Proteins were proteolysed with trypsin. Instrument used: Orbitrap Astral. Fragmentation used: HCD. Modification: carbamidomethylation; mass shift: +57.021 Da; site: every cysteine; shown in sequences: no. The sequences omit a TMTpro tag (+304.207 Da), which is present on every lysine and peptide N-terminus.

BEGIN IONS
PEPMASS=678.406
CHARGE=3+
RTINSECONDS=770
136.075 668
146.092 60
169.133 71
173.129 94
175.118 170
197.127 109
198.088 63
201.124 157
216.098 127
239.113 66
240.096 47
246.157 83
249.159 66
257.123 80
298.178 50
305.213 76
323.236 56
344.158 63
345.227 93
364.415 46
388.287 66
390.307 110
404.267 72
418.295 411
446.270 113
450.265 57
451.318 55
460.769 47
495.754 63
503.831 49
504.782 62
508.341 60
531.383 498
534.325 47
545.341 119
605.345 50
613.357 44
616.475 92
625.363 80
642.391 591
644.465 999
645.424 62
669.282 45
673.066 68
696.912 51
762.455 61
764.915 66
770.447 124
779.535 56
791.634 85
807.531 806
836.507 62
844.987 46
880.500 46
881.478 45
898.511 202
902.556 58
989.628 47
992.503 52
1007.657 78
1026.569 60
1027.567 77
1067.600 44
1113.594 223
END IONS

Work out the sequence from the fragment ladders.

Precursor m/z 678.406, charge 3+, neutral mass 2032.196 Da.

y ions read from the C-terminal end; the starting point is water plus a proton (19.018):
y1 175.118: +156.100 = R
y2 246.157: +71.039 = A
y3 345.227: +99.070 = V
y4 446.270: +101.043 = T
y5 545.341: +99.071 = V
y6 642.391: +97.050 = P
y7 770.447: +128.056 = Q
y8 898.511: +128.064 = Q
y9 1026.569: +128.058 = Q
y10 1113.594: +87.025 = S
From the last y ion to the whole peptide (MH+): 919.61 = an unassigned stretch

For the b series, read from the N-terminus and start from a proton (1.007):
b1 418.295: +417.288 = L/I with the terminal +304.21
b2 531.383: +113.088 = L/I
b3 644.465: +113.082 = L/I
b4 807.531: +163.066 = Y
b6 1007.657: +200.126 = tentatively L/I + S, or T + V, order unknown

Across the two ladders, b 807.531 to the complement of y 1113.594: 113.09 = L/I

Peptide: ILLYISQQQPVTVAR | calculated mass: 2032.201 Da. The ladders do not distinguish L from I.

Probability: 99%
Interpreted peaks:
175.118: y1
246.157: y2
345.227: y3
446.270: y4
545.341: y5
642.391: y6
770.447: y7
898.511: y8
1026.569: y9
1113.594: y10
418.295: b1
531.383: b2
644.465: b3
807.531: b4
1007.657: b6
625.363: y6-NH3
880.500: y8-H2O
881.478: y8-NH3
504.782: y9-H2O++
605.345: y11-NH3++
989.628: b6-H2O
390.307: a1
616.475: a3
779.535: a4
169.133: internal-PV-CO
173.129: internal-IS-CO
197.127: internal-PV
198.088: internal-SQ-H2O
201.124: internal-IS
216.098: internal-SQ
257.123: internal-QQ
298.178: internal-PVT
344.158: internal-SQQ
136.075: imm. Y
305.213: tag ion
1027.567: y9 isotope